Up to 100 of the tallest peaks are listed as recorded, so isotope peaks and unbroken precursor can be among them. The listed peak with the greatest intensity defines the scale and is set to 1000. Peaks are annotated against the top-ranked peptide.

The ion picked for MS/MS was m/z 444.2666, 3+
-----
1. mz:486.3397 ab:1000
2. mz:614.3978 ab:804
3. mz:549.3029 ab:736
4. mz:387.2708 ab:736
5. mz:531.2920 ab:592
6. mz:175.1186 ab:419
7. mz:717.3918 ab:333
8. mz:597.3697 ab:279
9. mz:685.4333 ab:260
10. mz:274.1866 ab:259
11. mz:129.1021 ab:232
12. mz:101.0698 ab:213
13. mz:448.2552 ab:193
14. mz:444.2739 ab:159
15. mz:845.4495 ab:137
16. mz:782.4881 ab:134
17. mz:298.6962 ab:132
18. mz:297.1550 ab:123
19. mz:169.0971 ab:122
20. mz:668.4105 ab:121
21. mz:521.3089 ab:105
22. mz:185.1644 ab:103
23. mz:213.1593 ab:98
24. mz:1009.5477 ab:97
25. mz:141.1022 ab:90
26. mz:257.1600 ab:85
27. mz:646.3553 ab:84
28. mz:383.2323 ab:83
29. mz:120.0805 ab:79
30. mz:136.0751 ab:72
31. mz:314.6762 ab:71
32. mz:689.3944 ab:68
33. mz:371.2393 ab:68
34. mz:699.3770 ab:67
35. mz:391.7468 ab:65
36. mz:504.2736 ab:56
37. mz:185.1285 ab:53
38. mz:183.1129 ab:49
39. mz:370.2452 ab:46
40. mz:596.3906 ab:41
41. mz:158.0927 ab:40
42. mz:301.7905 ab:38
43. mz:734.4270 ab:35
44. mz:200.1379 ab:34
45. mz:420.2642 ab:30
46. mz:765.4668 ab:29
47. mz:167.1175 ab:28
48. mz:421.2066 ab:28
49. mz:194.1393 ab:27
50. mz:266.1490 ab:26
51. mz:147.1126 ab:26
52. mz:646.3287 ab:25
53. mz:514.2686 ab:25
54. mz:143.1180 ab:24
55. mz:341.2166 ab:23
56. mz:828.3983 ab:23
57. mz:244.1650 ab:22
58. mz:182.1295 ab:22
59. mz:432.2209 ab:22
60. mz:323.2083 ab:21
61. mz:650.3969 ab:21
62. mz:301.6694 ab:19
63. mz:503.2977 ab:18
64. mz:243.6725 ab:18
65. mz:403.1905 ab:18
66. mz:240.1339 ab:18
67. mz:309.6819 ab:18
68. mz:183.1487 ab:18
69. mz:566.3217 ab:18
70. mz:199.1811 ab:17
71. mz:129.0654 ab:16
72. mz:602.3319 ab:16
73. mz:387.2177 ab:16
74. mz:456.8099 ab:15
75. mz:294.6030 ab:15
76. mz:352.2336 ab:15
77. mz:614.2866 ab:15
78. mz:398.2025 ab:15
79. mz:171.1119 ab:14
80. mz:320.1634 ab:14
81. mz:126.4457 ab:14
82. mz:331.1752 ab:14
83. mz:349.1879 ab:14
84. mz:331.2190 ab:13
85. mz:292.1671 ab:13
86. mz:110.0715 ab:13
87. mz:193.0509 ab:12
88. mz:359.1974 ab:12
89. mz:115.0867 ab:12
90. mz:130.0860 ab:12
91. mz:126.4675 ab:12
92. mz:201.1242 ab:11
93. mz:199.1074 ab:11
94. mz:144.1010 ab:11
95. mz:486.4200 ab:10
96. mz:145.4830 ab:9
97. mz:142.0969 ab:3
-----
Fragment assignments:
y1	175.1186
y2	274.1866
y3	387.2708
y3^2	194.1393
y4	486.3397
y4^2	243.6725
y5	614.3978
y6	685.4333
y7	782.4881
y7^2	391.7468
b2	292.1671
b3	349.1879
b4	448.2552
b5	549.3029
b6	646.3553
b7	717.3918
b7^2	359.1974
b8	845.4495
y1-NH3	158.0927
y2-NH3	257.1600
y3-NH3	370.2452
y5-NH3	597.3697
y6-NH3	668.4105
y7-NH3	765.4668
y7-NH3^2	383.2323
b3-H2O	331.1752
b5-H2O	531.2920
b5-H2O^2	266.1490
b6-H2O^2	314.6762
b7-H2O	699.3770
a5	521.3089
a7	689.3944
PA-CO internal	141.1022
PA internal	169.0971
TP-CO internal	171.1119
VT-H2O internal	183.1129
VL-CO internal	185.1644
TP internal	199.1074
VT internal	201.1242
VL internal	213.1593
PAQ internal	297.1550
QVL internal	341.2166
TPAQ internal	398.2025
YGVT internal	421.2066
imm(Q)	101.0698
imm(Y)	136.0751
Rank 1: KYGVTPAQVLVR
Confidence: high
Competing matches: none close
Monoisotopic mass: 1329.7769 Da; Share of listed intensity explained: 82%; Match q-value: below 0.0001; Organism: Sordaria macrospora; Measured neutral mass: 1329.778 Da

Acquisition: In terms of species, the sample is from Sordaria macrospora. The sample: strain: R19027 (wild type); genotype: wild type; genome: PRJNA391581; material: mycelium; time: 7 days; medium: BMM liquid medium; method: trypsin digestion, pH 8. Digestion: trypsin.